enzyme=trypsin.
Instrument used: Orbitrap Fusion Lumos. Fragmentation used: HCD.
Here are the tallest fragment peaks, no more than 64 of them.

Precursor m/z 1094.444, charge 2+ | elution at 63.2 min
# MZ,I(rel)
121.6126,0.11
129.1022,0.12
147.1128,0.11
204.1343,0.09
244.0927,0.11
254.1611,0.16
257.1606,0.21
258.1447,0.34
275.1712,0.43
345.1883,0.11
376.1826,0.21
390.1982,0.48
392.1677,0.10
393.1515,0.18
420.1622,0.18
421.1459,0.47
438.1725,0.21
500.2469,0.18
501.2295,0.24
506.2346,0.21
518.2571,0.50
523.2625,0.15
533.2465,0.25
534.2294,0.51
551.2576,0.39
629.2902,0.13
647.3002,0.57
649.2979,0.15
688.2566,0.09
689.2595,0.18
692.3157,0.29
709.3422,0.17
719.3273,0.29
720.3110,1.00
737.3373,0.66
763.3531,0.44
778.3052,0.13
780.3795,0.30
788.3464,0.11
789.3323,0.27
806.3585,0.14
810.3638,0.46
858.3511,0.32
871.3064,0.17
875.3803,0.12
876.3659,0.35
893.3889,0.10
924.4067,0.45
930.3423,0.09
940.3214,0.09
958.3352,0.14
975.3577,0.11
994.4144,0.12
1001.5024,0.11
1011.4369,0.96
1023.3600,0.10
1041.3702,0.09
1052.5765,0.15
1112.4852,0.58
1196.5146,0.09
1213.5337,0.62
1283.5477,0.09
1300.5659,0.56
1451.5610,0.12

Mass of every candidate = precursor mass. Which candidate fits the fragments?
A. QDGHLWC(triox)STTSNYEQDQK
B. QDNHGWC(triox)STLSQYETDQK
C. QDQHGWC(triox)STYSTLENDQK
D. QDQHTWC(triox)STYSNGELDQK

A, sequence QDGHLWC(triox)STTSNYEQDQK. Number of matched b and y ions: 17 for A, 4 for B, 5 for C and 4 for D.

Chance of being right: 0.90
Labelled peaks: y1 at 147.11 | y2 at 275.17 | y3 at 390.20 | y4 at 518.26 | y5 at 647.30 | y6 at 810.36 | y7 at 924.41 | y8 at 1011.44 | y9 at 1112.49 | y10 at 1213.53 | y11 at 1300.57 | y12 at 1451.56 | b2 at 244.09 | b4 at 438.17 | b5 at 551.26 | b6 at 737.34 | b8 at 975.36 | y1-H2O at 129.10 | y2-H2O at 257.16 | y2-NH3 at 258.14 | y4-H2O at 500.25 | y4-NH3 at 501.23 | y5-H2O at 629.29 | y8-NH3 at 994.41 | y10-NH3 at 1196.51 | y11-NH3 at 1283.55 | b4-H2O at 420.16 | b4-NH3 at 421.15 | b5-H2O at 533.25 | b5-NH3 at 534.23 | b6-H2O at 719.33 | b6-NH3 at 720.31 | b7-NH3 at 871.31 | b8-NH3 at 958.34 | a5 at 523.26 | a6 at 709.34